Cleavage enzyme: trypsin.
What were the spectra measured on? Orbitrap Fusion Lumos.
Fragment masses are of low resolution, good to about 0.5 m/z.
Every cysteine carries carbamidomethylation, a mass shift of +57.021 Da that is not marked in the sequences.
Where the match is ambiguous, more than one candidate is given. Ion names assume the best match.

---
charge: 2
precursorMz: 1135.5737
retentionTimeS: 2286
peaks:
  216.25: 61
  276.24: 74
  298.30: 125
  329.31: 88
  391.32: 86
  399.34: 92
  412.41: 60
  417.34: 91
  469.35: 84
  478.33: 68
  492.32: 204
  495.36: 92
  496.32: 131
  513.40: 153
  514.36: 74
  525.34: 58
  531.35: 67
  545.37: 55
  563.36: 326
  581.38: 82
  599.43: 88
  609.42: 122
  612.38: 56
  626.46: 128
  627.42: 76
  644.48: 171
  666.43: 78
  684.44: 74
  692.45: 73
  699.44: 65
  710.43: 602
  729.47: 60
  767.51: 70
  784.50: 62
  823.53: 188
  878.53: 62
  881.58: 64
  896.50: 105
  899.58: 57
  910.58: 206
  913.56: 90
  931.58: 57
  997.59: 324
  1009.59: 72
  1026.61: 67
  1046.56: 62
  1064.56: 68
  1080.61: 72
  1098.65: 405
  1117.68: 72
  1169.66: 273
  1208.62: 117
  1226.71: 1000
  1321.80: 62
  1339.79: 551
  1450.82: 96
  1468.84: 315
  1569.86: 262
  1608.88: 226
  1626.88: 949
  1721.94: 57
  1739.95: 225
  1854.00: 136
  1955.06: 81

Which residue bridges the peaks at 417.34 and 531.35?
gap=114.01; residue=asparagine (N); residue mass=114.04

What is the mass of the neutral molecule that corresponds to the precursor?
That works out to 2269.133 Da: (m/z − 1.00728) × 2.

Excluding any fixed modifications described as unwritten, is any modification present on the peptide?
None.

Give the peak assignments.
y2 +EK 276.24; y3 +D 391.32; y4 +T 492.32; y5 +A 563.36; y6 +F 710.43; y7 +I 823.53; y8 +S 910.58; y9 +S 997.59; y10 +T 1098.65; y11 +A 1169.66; y12 +G 1226.71; y13 +L 1339.79; y14 +E 1468.84; y15 +T 1569.86; y16 +G 1626.88; y17 +L 1739.95; y18 +N 1854.00; y19 +T 1955.06; b4 417.34; b5 +N 531.35; b6 +L 644.48; b9 +GTE 931.58; y5-H2O 545.37; y6-H2O 692.45; y10-H2O 1080.61; y12-H2O 1208.62; y13-H2O 1321.80; y14-H2O 1450.82; y16-H2O 1608.88; y17-H2O 1721.94; b3-H2O 298.30; b4-H2O 399.34; b5-H2O 513.40; b6-H2O 626.46; b7-NH3 684.44; b8-H2O 784.50; b9-H2O 913.56; b10-H2O 1026.61

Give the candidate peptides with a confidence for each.
- TTITNLGTELGATSSIFATDEK [99%]

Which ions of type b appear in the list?
b4, b5, b6 and b9.